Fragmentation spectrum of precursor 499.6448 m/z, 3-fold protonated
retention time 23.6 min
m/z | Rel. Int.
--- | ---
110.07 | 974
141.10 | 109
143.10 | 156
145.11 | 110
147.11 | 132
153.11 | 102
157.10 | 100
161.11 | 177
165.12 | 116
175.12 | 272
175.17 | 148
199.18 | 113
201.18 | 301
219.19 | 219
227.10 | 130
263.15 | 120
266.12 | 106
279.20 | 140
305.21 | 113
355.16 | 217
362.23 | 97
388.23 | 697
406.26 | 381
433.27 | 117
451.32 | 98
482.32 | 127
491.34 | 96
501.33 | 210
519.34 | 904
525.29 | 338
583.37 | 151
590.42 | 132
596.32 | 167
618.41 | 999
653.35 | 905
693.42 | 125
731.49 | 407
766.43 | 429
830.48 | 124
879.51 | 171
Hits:
1) (itraq8)-TLVLLGAHGVGR, probable, 95%
Molecular formula: C60[13C]7H117N20[15N]O17 | Calculated monoisotopic mass: 1495.9142 Da | Error: -1.1 ppm | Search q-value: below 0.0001 | Precursor neutral mass: 1495.913 Da | Residues the ladder does not order: G9-G11
Interpreted peaks:
| m/z | ion |
|---|---|
| 618.41 | b3 |
| 110.07 | imm H |
| 653.35 | y7 |
| 519.34 | b2 |
| 388.23 | y4 |
| 766.43 | y8 |
| 731.49 | b4 |
| 406.26 | b1 |
| 525.29 | y5 |
| 175.12 | y1 |
| 501.33 | b2-H2O |
| 879.51 | y9 |
| 596.32 | y6 |
| 590.42 | a3 |
| 263.15 | y5^2 |
| 305.21 | whole tag |
| 266.12 | int. GAH |
| 157.10 | int. GV |
| 491.34 | a2 |

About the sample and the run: The biological source of the sample is Acanthochromis polyacanthus. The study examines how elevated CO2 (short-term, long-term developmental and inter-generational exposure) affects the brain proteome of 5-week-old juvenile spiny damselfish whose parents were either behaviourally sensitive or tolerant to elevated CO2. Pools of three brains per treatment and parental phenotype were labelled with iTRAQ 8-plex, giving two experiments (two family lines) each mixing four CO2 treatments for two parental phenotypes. Experimental condition: material: whole brain; time: juvenile, 5 weeks old; extract: protein, tryptic peptides, SCX fractionated; mixed channels: control and elevated CO2 (short-term, long-term, inter-generational) for sensitive and tolerant parental phenotypes. Proteolytic enzyme: trypsin. MS/MS acquired on Q Exactive HF.